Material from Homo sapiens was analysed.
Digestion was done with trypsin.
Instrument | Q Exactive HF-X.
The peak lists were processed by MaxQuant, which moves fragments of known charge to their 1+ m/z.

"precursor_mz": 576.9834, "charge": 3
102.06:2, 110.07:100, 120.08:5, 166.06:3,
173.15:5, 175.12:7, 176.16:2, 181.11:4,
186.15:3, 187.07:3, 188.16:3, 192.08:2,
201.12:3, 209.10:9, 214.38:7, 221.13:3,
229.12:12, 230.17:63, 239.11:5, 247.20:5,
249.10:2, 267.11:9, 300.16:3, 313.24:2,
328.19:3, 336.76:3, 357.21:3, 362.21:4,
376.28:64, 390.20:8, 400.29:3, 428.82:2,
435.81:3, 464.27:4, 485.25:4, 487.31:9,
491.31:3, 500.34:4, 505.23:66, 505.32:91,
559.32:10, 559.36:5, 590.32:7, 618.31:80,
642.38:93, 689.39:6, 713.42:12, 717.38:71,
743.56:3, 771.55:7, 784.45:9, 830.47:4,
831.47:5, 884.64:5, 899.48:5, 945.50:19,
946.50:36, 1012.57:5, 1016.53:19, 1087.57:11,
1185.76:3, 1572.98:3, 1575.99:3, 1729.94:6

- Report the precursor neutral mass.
  With 1.00728 as the proton mass, (m/z − 1.00728) × 3 = 1727.928 Da.

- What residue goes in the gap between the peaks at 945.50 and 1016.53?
  The separation is 71.03, consistent with alanine (A) at residue mass 71.04.

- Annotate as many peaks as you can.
  376.28 y1 +K[+229.1629], 505.32 y2 +E, 642.38 y3 +H, 713.42 y4 +A, 357.21 y4^2+, 784.45 y5 +A, 899.48 y6 +D, 1012.57 y7 +L, 390.20 b1 +[+229.1629]-C[+57.0215], 505.23 b2 +D, 618.31 b3 +L, 717.38 b4 +V, 830.47 b5 +L, 945.50 b6 +D, 1016.53 b7 +A, 1087.57 b8 +A, 487.31 y2-H2O, 362.21 a1, 590.32 a3, 689.39 a4, 181.11 internal AH-CO, 187.07 internal DA, 201.12 internal DL-CO, 209.10 internal AH, 229.12 internal DL, 239.11 internal HE-CO, 249.10 internal HE-H2O, 267.11 internal HE, 300.16 internal LDA, 328.19 internal DLV, 102.06 Imm-E, 110.07 Imm-H, 230.17 whole tag

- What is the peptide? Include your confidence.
  [+229.1629]-C[+57.0215]DLVLDAAHEK[+229.1629] (99%)

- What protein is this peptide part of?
  Ataxin-2 (ATXN2, Q99700), residues 301 to 311.

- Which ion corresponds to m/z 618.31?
  The ion observed at m/z 618.31 is b3. It represents the first 3 residues (CDL), charge 1+.

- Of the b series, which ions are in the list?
  b1, b2, b3, b4, b5, b6, b7 and b8.